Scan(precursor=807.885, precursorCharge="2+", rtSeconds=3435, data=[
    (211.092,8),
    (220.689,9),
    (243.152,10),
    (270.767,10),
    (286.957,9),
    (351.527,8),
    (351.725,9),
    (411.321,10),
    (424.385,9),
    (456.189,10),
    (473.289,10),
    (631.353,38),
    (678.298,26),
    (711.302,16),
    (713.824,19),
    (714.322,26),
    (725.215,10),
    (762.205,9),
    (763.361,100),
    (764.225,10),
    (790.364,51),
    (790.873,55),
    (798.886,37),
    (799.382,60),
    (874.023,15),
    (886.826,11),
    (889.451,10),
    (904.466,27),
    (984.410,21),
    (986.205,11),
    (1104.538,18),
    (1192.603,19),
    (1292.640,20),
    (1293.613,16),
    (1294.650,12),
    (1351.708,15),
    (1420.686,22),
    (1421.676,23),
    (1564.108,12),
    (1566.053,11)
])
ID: GHQTSAESWGTGRAVA [high]
PTMs: none
Elemental formula: C67H103N23O24
Calculated monoisotopic mass: 1613.7546 Da
Matched intensity: 53%
Backbone bonds with an ion: 9 of 15
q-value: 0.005
Source protein: Large ribosomal subunit protein uL4 (RPL4, P36578)
Species: Homo sapiens
Observed mass: 1613.755 Da
Annotated peaks: 473.289 y5, 631.353 y7, 678.298 b13^2, 711.302 b7, 713.824 b14^2, 714.322 b14^2 iso1, 763.361 b15^2, 798.886 parent-18^2, 799.382 parent-17^2, 904.466 y9, 984.410 b9, 1104.538 y11, 1292.640 y13, 1420.686 y14

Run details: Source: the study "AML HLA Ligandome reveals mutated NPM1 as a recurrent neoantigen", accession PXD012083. Taxon: Homo sapiens. Cell lysis, HLA class I capture with W6/32 or HLA-DR capture with L243 on Protein A Sepharose, acetic acid elution, MWCO filtration, C18 StageTip desalting; nanoLC-MS/MS on in-house C18 columns, Orbitrap Elite (patients) or Fusion Lumos (cell lines). Experimental condition: material: peripheral blood mononuclear cells; clinical group: acute myeloid leukemia; extract: HLA-bound peptides (immunoprecipitation). Protease digestion: not performed. Frag. method: CID.